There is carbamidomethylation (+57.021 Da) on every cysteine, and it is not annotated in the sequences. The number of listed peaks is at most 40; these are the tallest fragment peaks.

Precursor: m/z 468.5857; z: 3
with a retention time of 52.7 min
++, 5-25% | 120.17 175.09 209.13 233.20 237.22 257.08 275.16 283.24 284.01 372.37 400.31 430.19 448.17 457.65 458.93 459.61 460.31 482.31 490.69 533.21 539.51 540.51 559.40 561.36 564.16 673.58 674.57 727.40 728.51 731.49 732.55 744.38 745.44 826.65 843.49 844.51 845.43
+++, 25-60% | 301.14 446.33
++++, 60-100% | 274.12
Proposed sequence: LFYHVANIGDVR
Estimated probability: 0.99
Modified residues: none
Elemental formula: C65H98N18O17
Calculated mass: 1402.7357 Da
Intensity explained: 58%
Bonds covered: 8 of 11
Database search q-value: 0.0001
Residues whose order the peaks leave open: L1-Y3, G9-D10
Peak assignments: imm(F) 120.17 | y1 175.09 | a2 233.20 | y2-NH3 257.08 | y2 274.12 | y4 446.33 | y9^2+ 490.69 | y5 559.40 | b4 561.36 | y6 673.58 | y7-NH3 727.40 | b6 731.49 | y7 744.38 | y7 isotope 745.44 | y8 843.49 | y8 isotope 844.51 | b7 845.43

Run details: The sample derives from Methylorubrum extorquens PA1. Enzymatic digestion was performed using trypsin. The fragmentation method was HCD, and the measurements were made on Orbitrap Fusion. Fragment masses are of low resolution, good to about 0.5 m/z.